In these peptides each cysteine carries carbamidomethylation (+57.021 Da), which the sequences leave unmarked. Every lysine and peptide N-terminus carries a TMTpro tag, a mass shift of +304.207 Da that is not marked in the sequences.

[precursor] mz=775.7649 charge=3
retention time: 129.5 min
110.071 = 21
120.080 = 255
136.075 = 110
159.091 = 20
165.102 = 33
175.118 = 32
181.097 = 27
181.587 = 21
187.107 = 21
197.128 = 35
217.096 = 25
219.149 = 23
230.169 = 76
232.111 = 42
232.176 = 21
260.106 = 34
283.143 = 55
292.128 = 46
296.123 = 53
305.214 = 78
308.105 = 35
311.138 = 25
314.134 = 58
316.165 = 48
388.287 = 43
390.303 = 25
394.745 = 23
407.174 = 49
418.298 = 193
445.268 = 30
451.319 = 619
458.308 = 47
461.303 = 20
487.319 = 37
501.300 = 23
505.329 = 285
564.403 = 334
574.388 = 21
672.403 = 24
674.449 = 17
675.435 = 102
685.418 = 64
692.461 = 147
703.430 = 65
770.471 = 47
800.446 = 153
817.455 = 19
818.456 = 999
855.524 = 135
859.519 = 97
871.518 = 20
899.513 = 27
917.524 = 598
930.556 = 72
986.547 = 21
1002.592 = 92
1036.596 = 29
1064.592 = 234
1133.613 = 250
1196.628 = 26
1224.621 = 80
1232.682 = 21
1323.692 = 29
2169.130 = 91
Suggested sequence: LSPTDVFCVFYQLK
Est. probability: 0.99
Modified residues: only the fixed ones
Molecular formula: C97[13C]14H171N19[15N]4O28S
Theoretical neutral mass: 2324.2736 Da
Share of listed intensity explained: 80%
Bond coverage: 12 of 13
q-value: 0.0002
Protein: Proteasome assembly chaperone 1 (Psmg1, Q9JK23)
Location: 115-128
Measured neutral mass: 2324.273 Da
Residues whose order the peaks leave open: P3-T4
Assigned peaks: [(120.080, "imm(F)"), (136.075, "imm(Y)"), (232.111, "int. CV-CO"), (260.106, "int. CV"), (283.143, "int. FY-CO"), (292.128, "int. YQ"), (296.123, "int. PTD-H2O"), (305.214, "intact tag"), (308.105, "int. FC"), (311.138, "int. FY"), (314.134, "int. PTD"), (390.303, "a1"), (407.174, "int. VFC"), (418.298, "b1"), (451.319, "y1"), (487.319, "b2-H2O"), (505.329, "b2"), (564.403, "y2"), (574.388, "a3"), (674.449, "y3-H2O"), (675.435, "y3-NH3"), (685.418, "b4-H2O"), (692.461, "y3"), (703.430, "b4"), (800.446, "b5-H2O"), (818.456, "b5"), (855.524, "y4"), (899.513, "b6-H2O"), (917.524, "b6"), (1002.592, "y5"), (1036.596, "a7"), (1064.592, "b7"), (1196.628, "a8"), (1224.621, "b8"), (1323.692, "b9")]

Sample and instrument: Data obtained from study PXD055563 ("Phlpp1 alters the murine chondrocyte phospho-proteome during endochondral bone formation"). The analysed material came from Mus musculus. Sample conditions: material: chondrocytes; extract: total protein (unenriched); fraction: 02. Enzymatic digestion was performed using trypsin. Data acquired on Orbitrap Fusion Lumos.